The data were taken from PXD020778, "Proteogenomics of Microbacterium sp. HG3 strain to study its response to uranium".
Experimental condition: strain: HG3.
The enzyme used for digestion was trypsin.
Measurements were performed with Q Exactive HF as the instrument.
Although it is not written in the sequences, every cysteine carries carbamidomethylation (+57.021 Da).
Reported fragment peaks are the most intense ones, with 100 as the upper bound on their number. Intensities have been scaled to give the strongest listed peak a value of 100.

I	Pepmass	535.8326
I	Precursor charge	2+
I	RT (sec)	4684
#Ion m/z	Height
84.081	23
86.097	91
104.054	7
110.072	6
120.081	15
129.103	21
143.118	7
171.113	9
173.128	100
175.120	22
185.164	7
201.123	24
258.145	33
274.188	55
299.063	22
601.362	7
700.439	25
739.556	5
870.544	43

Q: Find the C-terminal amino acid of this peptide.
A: R, that is, arginine.

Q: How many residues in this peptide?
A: Residues: 10.

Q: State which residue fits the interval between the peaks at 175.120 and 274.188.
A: The gap equals 99.068 and corresponds to valine (V), which has a residue mass of 99.068.

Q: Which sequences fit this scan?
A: SIGLVVLDVR (prob. 0.99)

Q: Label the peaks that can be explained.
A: 173.128: a2, 86.097: imm L/I, 274.188: y2, 870.544: y8, 258.145: b3, 700.439: y6, 201.123: b2, 175.120: y1, 171.113: internal-IG, 143.118: internal-IG-CO, 601.362: y5

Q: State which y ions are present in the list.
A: y1, y2, y5, y6 and y8.

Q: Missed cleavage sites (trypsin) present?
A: No site was missed.